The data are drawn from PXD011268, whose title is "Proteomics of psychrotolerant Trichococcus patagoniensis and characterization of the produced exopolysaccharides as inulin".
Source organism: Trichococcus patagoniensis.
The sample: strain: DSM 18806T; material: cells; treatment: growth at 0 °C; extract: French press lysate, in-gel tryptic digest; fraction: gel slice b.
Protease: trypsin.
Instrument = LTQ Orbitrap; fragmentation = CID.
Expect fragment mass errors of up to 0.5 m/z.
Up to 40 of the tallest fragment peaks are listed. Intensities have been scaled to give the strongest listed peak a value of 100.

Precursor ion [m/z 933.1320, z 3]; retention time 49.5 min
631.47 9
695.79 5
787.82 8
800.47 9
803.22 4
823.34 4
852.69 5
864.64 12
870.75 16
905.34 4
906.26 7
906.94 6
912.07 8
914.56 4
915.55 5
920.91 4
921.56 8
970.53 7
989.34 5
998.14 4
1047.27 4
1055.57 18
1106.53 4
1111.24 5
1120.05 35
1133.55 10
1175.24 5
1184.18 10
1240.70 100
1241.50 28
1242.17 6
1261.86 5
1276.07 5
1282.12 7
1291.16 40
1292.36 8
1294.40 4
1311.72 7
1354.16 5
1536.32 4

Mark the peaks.
800.47	y7
970.53	y9 +GI
1133.55	y10 +Y
1261.86	y11 +K
631.47	y11^2
787.82	y14^2 +ALE
852.69	y15^2 +E
998.14	y17^2 +QY
1055.57	y18^2 +D
1120.05	y19^2 +E
1184.18	y20^2 +Q
1240.70	y21^2 +N
870.75	y22^3 +Q
803.22	b7
1294.40	b11
914.56	b15^2
1175.24	y20-H2O^2
864.64	y22-H2O^3

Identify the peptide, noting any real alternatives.
#1 TSQNQEDQYEALEKYGIDLVQAVR, almost certain, 99%